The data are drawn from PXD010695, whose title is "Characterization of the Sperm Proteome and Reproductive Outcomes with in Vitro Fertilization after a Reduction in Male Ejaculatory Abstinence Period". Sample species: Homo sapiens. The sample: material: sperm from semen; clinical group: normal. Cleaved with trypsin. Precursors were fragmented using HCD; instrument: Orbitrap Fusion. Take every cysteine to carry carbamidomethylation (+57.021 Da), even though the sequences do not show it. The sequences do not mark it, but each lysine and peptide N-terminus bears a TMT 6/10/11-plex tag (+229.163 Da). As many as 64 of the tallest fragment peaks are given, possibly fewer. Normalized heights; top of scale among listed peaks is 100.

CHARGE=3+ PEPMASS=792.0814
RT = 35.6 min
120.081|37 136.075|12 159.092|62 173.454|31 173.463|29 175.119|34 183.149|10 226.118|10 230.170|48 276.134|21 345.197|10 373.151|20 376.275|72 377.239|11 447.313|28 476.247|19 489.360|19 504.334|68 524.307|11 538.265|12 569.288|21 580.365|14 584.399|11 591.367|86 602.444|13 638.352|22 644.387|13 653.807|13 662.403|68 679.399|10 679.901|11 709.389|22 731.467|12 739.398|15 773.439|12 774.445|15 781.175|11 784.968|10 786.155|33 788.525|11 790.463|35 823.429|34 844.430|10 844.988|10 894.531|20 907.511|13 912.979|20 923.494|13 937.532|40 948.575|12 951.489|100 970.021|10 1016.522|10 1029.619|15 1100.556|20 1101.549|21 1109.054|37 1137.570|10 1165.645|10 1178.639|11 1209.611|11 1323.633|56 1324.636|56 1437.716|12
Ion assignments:
mz,ion
120.081,imm F
159.092,imm W
230.170,whole tag
276.134,internal FQ
373.151,internal WAD
376.275,y_1
377.239,b_1
447.313,y_2
504.334,y_3
524.307,b_2
591.367,y_4
638.352,b_3
644.387,y_5-H2O
662.403,y_5
709.389,b_4
773.439,y_6-NH3
774.445,y_6-NH3 M+1
790.463,y_6
823.429,b_5
923.494,a_6
937.532,y_7
951.489,b_6
1137.570,b_7
1165.645,y_9
1323.633,b_9
1324.636,b_9 M+1
Ranking: {"FFNANQWADIFQASGAK via the M+1 peak": "90%"}
Elemental formula: C105[13C]8H163N25[15N]2O29
Monoisotopic mass: 2372.2319 Da
Matched intensity: 62%
Residues the ladder does not order: none